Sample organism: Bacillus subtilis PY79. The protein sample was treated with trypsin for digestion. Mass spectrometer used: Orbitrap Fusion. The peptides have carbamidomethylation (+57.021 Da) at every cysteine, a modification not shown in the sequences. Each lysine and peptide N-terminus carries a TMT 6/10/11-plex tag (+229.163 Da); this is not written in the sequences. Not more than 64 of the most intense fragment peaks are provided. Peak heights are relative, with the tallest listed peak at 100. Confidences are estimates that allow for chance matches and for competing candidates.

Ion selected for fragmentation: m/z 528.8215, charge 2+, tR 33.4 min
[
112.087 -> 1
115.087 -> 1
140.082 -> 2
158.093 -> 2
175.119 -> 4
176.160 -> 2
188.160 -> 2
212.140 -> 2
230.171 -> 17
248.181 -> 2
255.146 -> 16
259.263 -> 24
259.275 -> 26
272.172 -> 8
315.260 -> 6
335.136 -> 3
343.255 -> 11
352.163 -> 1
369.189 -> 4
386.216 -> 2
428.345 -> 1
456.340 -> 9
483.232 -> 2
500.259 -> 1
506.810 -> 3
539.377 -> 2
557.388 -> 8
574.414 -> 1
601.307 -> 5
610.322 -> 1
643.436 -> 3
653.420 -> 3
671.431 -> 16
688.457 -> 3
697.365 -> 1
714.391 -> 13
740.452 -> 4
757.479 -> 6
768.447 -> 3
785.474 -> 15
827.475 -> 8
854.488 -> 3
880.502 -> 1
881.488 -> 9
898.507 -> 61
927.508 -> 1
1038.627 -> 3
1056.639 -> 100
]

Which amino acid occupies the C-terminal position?
Arginine, symbol R.

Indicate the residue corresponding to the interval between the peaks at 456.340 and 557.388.
The match is threonine (T): gap 101.048, residue mass 101.048.

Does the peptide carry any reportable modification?
No, nothing to report.

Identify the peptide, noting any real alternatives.
LLTNNPR [0.99]

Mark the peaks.
imm. R-NH3	112.087
y1-NH3	158.093
y1	175.119
cleaved tag	230.171
y2-NH3	255.146
y2	272.172
a1	315.260
b1	343.255
y3-NH3	369.189
y3	386.216
a2	428.345
b2	456.340
y4-NH3	483.232
y4	500.259
b3-H2O	539.377
b3	557.388
y5	601.307
a4	643.436
b4-H2O	653.420
b4	671.431
y6-NH3	697.365
y6	714.391
a5	757.479
b5-NH3	768.447
b5	785.474
parent	1056.639

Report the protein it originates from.
Riboflavin biosynthesis protein RibBA (ribBA, P17620), residues 349 to 355.

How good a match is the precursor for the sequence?
Calculation gives m/z 528.8218, hence an error of -0.6 ppm.